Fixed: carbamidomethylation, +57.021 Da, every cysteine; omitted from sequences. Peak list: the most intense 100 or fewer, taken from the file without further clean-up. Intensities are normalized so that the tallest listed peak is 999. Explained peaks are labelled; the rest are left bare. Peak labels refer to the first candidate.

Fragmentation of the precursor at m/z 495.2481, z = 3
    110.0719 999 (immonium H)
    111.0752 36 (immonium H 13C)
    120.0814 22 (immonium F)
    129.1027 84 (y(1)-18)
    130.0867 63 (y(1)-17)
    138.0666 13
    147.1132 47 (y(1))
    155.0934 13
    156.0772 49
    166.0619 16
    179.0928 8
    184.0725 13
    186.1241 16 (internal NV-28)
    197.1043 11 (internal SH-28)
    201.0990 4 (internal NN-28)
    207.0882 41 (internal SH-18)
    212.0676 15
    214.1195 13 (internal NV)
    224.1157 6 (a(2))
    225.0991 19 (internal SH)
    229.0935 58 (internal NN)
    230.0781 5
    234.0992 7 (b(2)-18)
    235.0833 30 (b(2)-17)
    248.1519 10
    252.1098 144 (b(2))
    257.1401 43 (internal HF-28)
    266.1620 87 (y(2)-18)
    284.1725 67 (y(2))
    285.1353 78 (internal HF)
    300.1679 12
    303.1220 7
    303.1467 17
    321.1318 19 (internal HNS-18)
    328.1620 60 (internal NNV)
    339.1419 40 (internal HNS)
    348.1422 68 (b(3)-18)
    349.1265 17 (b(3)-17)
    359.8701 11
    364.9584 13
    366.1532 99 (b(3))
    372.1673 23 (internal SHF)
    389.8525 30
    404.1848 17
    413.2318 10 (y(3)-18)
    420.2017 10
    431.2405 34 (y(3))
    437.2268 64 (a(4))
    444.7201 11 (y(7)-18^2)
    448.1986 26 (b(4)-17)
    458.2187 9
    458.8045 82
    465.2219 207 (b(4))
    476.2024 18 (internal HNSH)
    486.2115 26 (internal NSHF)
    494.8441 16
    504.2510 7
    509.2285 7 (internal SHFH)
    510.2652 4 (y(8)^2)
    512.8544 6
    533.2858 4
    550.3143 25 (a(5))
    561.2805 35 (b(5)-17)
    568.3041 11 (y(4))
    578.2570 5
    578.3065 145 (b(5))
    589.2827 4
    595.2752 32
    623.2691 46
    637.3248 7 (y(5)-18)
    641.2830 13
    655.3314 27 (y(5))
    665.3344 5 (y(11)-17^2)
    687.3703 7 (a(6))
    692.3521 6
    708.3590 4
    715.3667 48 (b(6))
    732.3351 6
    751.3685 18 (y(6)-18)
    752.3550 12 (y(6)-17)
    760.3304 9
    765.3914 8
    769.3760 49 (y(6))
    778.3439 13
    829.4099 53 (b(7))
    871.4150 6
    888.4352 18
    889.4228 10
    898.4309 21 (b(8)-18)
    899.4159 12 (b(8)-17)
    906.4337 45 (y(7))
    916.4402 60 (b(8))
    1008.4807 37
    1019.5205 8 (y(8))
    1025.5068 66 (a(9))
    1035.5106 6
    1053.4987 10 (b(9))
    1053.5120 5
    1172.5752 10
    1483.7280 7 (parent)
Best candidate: HNNVIHNSHFHK, 99%
Calculated monoisotopic mass: 1482.7229 Da; Taxon: Exaiptasia diaphana; Neutral mass: 1482.722 Da; Residues whose order the peaks leave open: H1-N2

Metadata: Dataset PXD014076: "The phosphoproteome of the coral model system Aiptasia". The analysed material came from Exaiptasia diaphana. The sample: material: whole anemones; extract: TiO2 phosphopeptide enrichment after high pH fractionation. The protease used was trypsin. Processing: isotope clusters collapsed and converted to charge 1; other peaks left as measured.